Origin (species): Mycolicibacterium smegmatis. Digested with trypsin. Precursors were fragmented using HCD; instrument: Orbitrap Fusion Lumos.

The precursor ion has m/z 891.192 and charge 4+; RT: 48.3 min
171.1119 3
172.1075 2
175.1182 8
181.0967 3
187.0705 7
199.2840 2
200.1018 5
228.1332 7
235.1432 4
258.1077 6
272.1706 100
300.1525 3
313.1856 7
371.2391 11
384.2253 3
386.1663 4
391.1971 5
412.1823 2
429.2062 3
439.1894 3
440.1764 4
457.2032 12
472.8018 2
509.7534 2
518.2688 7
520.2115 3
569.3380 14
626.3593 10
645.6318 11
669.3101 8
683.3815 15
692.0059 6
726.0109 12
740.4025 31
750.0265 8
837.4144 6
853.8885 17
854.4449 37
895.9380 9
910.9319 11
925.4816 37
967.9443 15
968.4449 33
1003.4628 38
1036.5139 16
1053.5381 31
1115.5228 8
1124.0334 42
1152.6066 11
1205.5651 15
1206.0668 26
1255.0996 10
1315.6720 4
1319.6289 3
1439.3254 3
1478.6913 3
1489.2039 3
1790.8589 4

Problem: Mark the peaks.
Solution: 175.1182 = y1 +R | 272.1706 = y2 +P | 371.2391 = y3 +V | 569.3380 = y5 +PT | 626.3593 = y6 +G | 683.3815 = y7 +G | 740.4025 = y8 +G | 854.4449 = y9 +N | 925.4816 = y10 +A | 1053.5381 = y11 +Q | 1152.6066 = y12 +V | 1315.6720 = y13 +Y | 187.0705 = b2 +GE | 258.1077 = b3 +A | 386.1663 = b4 +Q | 457.2032 = b5 +A | 853.8885 = b16^2 | 967.9443 = b18^2 +ID | 645.6318 = b18^3 | 1003.4628 = b19^2 +A | 669.3101 = b19^3 | 726.0109 = b21^3 +LG | 1124.0334 = b22^2 +A | 1205.5651 = b23^2 +Y | 1255.0996 = b24^2 +V | 228.1332 = y4-NH3^2 | 837.4144 = y9-NH3 | 1036.5139 = y11-NH3 | 518.2688 = y11-H2O^2 | 439.1894 = b5-H2O | 440.1764 = b5-NH3 | 1115.5228 = b22-NH3^2 | 429.2062 = a5 | 171.1119 = LG internal | 172.1075 = AQ-CO internal | 200.1018 = AQ internal | 300.1525 = IDA internal | 313.1856 = PSK internal | 384.2253 = APSK internal | 391.1971 = YVQ internal | 968.4449 = b18^2 isotope | 1206.0668 = b23^2 isotope

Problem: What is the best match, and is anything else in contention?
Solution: {"GEAQAPSKPPHFDESQIDALGAYVQANGGGPTVPR": "99%"}

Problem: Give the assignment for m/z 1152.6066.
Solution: m/z 1152.6066 is y12: the last 12 residues (VQANGGGPTVPR), charge 1+.

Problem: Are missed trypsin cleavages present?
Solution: Missed cleavages: none.

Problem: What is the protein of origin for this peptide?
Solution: Cytochrome bc1 complex cytochrome c subunit (qcrC, I7FPH1), residues 127 to 161 (not unique: other genes encoding it, 1).